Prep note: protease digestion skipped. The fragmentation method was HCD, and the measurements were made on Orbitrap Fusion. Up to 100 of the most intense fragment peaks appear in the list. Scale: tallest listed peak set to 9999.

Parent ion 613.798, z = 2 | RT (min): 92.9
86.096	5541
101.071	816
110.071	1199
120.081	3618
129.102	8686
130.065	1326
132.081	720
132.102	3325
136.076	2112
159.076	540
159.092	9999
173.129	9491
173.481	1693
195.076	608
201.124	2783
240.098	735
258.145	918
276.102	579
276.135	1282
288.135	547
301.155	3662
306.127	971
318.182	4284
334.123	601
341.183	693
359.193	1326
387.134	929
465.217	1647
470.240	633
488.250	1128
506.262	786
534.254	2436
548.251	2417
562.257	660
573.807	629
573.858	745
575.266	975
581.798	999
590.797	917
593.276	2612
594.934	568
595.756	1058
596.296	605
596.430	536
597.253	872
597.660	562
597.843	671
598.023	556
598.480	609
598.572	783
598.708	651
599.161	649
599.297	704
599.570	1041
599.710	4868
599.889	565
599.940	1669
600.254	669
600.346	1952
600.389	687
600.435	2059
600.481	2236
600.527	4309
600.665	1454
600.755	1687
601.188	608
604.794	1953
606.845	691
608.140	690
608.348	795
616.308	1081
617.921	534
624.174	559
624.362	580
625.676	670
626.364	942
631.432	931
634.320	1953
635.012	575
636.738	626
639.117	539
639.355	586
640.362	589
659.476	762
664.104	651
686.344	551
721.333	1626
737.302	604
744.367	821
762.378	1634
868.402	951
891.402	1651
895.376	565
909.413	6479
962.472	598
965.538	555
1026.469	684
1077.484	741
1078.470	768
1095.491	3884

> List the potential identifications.
SLGTFQQM[Oxidation]WI (confidence 0.99)

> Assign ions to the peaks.
132.102: y1
318.182: y2
465.217: y3
593.276: y4
721.333: y5
868.402: y6
1026.469: y8
201.124: b2
258.145: b3
359.193: b4
506.262: b5
634.320: b6
762.378: b7
909.413: b8
1095.491: b9
575.266: y4-H2O
962.472: y8-CH4SO
341.183: b4-H2O
488.250: b5-H2O
616.308: b6-H2O
744.367: b7-H2O
891.402: b8-H2O
1077.484: b9-H2O
1078.470: b9-NH3
173.129: a2
581.798: parent-CH4SO++
604.794: parent-H2O++
159.076: int GT
276.102: int QM[Oxidation]
276.135: int FQ
306.127: int M[Oxidation]W-CO
334.123: int M[Oxidation]W
86.096: imm L/I
101.071: imm Q
120.081: imm F
159.092: imm W

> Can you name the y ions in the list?
y1, y2, y3, y4, y5, y6 and y8.

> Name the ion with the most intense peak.
That peak, m/z 159.092, is imm W: the immonium ion of tryptophan.

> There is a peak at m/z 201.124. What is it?
m/z 201.124 is identified as b2, representing the first 2 residues (SL), charge 1+.

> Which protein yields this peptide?
Actin-like protein 6A (ACTL6A, O96019), residues 402 to 411 (shared; other genes: 1).